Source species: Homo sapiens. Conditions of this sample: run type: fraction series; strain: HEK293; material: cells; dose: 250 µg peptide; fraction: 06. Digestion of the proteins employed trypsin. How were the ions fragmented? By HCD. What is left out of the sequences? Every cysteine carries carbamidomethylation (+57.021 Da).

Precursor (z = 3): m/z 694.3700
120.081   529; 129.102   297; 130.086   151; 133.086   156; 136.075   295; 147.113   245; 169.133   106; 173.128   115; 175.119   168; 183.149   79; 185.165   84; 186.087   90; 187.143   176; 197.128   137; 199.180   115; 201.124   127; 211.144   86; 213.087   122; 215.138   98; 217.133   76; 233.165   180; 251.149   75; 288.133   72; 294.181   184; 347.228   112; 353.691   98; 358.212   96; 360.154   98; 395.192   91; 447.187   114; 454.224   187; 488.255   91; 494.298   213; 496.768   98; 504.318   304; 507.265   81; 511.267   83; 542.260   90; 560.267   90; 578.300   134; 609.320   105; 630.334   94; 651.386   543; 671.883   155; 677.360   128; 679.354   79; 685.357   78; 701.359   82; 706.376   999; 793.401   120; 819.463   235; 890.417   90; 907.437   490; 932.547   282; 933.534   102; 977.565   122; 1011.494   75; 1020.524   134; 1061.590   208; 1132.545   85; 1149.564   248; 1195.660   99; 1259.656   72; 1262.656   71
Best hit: ANALHATNNLQ(+0.98)IIPDFSLK, 0.99
Formula: C93H149N25O29
Monoisotopic mass: 2080.0953 Da
Precursor mass error: -3.4 ppm
Share of listed intensity explained: 59%
Source protein: Rabankyrin-5 (ANKFY1, Q9P2R3)
Residues: 567-585
Organism: Homo sapiens
Neutral mass: 2080.088 Da
Residues whose order the peaks leave open: A1-N2, A3-H5, S17-L18
Annotated peaks: immonium F = 120.08, y1-H2O = 129.10, y1-NH3 = 130.09, y1 = 147.11, int SL-CO = 173.13, int IP-CO = 183.15, b2 = 186.09, int SL = 201.12, int IP = 211.14, int PD = 213.09, int LH = 251.15, y3 = 347.23, y6(2+) = 353.69, int PDF = 360.15, int PDFS = 447.19, b9(2+) = 454.22, y4 = 494.30, b5 = 507.27, int PDFSL = 560.27, b6 = 578.30, y5 = 609.32, b7 = 679.35, y6 = 706.38, b8 = 793.40, y7 = 819.46, b9-NH3 = 890.42, b9 = 907.44, y8 = 932.55, b10 = 1020.52, y9 = 1061.59, b11-NH3 = 1132.55, b11 = 1149.56, b12 = 1262.66